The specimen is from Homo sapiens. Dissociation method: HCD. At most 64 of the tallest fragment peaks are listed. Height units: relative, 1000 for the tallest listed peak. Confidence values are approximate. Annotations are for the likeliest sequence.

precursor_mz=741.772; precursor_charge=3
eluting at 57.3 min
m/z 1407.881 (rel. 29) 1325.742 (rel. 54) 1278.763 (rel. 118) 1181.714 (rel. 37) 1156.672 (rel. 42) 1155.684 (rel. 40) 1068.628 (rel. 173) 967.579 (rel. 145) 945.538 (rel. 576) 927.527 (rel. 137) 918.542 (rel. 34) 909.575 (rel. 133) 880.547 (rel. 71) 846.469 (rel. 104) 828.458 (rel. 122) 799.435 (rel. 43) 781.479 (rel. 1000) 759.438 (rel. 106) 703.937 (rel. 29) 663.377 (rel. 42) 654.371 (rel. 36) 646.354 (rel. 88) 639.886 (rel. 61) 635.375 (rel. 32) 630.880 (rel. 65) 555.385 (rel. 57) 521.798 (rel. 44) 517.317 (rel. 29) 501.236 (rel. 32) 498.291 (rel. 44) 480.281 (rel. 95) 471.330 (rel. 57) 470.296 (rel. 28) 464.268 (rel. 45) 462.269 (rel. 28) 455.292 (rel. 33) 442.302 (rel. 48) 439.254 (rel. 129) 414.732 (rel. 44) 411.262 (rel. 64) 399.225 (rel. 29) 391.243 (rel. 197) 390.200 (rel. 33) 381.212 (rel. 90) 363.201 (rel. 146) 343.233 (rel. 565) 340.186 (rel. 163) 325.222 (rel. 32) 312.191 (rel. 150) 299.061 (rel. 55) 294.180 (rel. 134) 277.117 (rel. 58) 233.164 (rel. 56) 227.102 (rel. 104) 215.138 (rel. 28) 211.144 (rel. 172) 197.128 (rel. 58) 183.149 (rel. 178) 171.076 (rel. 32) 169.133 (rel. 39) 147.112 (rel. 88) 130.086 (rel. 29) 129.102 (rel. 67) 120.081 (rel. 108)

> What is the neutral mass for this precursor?
The value is 2222.294 Da, the product of (m/z − 1.00728) and 3.

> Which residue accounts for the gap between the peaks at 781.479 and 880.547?
Here the gap is 99.068, a match for valine (V) with its residue mass of 99.068.

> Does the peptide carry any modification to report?
Negative.

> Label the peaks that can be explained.
147.112 (y1 +K), 343.233 (y3 +PV), 442.302 (y4 +V), 555.385 (y5 +L), 781.479 (y7 +PE), 391.243 (y7(2+)), 880.547 (y8 +V), 967.579 (y9 +S), 1068.628 (y10 +T), 1181.714 (y11 +L), 1278.763 (y12 +P), 639.886 (y12(2+)), 927.527 (y17(2+)), 517.317 (b4), 646.354 (b5 +E), 759.438 (b6 +I), 846.469 (b7 +S), 945.538 (b8 +V), 521.798 (b9(2+) +P), 1155.684 (b10 +L), 129.102 (y1-18), 130.086 (y1-17), 325.222 (y3-18), 630.880 (y12-18(2+)), 120.081 (b2-18(2+)), 828.458 (b7-18), 414.732 (b7-18(2+)), 464.268 (b8-18(2+)), 1325.742 (b12-18), 663.377 (b12-18(2+)), 169.133 (VP-28 internal), 183.149 (PL-28 internal), 197.128 (VP internal), 211.144 (PL internal), 215.138 (LT internal), 227.102 (PE internal), 277.117 (FE internal), 294.180 (PLT-18 internal), 312.191 (PLT internal), 340.186 (PEL internal), 390.200 (LFE internal), 399.225 (PLTS internal), 411.262 (VPLT internal), 439.254 (VPEL internal), 498.291 (PLTSV internal), 635.375 (PELVPV internal)

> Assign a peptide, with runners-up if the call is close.
KQLFEISVPLTSVPELVPVK
Match confidence: 0.99